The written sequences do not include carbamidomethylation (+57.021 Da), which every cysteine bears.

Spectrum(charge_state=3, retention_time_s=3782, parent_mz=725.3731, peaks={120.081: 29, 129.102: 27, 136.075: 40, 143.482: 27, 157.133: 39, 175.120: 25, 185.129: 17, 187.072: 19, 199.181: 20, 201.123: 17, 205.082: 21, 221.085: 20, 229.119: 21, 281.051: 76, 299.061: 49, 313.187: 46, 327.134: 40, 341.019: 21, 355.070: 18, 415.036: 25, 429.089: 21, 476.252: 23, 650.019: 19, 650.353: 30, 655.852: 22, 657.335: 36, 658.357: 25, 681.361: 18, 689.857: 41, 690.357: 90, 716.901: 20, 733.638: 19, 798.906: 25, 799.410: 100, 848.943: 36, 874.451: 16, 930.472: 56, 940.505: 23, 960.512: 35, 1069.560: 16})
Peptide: EVDEINKQLQLLGFNIDAD
Chance of being right: 55%
Not ruled out: none close
Interpreted peaks: 120.08 = imm. F, 655.85 = b11^2+, 205.08 = y2, 229.12 = b2, 187.07 = y2-H2O, 201.12 = a2, 1069.56 = b9

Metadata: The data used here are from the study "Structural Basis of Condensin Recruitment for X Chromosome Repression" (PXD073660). The biological source of the sample is Caenorhabditis elegans. Recombinant proteins cross-linked with 0.5 mM BS3, cross-linked bands excised from SDS-PAGE, in-gel trypsin digest; Vanquish Neo with 50 cm µPAC Neo column, 60 min gradient; Orbitrap Ascend DDA, stepped HCD. The sample: treatment: BS3 cross-linking; dose: 0.5 mM BS3; extract: in-gel trypsin digest of cross-linked bands. Enzyme: trypsin. MS instrument: Orbitrap Ascend.